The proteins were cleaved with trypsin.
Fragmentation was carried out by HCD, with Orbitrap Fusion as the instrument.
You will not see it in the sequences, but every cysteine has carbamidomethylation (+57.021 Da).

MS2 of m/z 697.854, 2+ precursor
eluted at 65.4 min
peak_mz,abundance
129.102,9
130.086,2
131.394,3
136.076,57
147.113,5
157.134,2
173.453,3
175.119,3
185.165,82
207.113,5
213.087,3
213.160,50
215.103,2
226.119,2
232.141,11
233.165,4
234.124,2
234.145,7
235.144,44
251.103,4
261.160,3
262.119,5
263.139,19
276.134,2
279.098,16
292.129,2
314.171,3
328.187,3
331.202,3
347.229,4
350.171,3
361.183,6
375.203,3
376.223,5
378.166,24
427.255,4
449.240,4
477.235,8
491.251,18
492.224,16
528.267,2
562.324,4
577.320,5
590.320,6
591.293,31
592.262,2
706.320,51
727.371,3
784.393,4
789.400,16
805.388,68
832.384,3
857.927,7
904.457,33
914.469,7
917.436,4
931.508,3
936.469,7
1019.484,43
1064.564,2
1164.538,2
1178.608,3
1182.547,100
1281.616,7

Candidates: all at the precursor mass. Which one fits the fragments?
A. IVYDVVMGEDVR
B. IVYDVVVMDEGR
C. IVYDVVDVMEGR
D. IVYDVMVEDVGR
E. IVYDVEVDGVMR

C
The number of matched b and y ions is 11 for A, 13 for B, 15 for C, 11 for D and 10 for E.

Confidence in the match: very high
Ion assignments: 1182.547 (y10), 185.165 (a2), 805.388 (y7), 136.076 (immonium Y), 706.320 (y6), 213.160 (b2), 1019.484 (y9), 904.457 (y8), 591.293 (y5), 378.166 (int VYD), 491.251 (b4), 492.224 (y4), 279.098 (int YD), 232.141 (y2), 477.235 (int VYDV), 1281.616 (y11), 361.183 (y3), 590.320 (b5), 376.223 (b3), 251.103 (int YD-CO), 562.324 (a5), 314.171 (int DVV), 175.119 (y1), 1164.538 (y10-H2O), 215.103 (int DV)
Another precursor seems to contribute: YVIFNFQNKFPDTELSK (3+), giving 147.113 (y1), 234.145 (y2), 263.139 (b2), 347.229 (y3), 577.320 (y5), 789.400 (y7), 936.469 (y8), 1064.564 (y9), 1178.608 (y10)